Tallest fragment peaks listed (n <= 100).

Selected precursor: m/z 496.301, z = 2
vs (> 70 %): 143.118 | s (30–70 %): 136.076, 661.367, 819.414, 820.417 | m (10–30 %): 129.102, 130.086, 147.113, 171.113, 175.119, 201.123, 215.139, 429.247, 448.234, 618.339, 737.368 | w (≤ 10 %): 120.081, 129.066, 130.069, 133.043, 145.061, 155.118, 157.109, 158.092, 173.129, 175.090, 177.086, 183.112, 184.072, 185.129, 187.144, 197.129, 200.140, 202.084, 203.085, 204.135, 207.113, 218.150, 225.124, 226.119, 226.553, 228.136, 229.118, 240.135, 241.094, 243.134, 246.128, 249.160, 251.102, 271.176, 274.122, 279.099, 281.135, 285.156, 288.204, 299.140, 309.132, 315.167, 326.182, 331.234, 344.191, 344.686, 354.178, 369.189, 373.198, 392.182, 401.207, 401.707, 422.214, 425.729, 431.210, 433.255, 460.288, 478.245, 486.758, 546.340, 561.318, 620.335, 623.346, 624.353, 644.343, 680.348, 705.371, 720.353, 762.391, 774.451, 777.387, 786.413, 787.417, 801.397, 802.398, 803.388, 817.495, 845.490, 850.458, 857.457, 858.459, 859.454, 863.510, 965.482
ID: RYLLDIAK
Match confidence: 0.95
PTMs: none
Elemental formula: C46H78N12O12
Share of listed intensity explained: 24%
Bond coverage: 5 of 7
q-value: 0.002
Source protein: Ornithine carbamoyltransferase (argF, A0ABX5QQI8)
Protein positions: 22-29
Ions assigned:
661.367	b5+
136.076	imm. Y
129.102	y1-H2O+
147.113	y1+
201.123	y2-NH3+
130.086	y1-NH3+
218.150	y2+
774.451	b6+
845.490	b7+
817.495	a7+
331.234	y3+
644.343	b5-NH3+
546.340	b4+
200.140	y2-H2O+
433.255	b3+

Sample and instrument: Sample from Fervidobacterium changbaicum. The digestion used trypsin. Mass spectrometer: Orbitrap Exploris 480.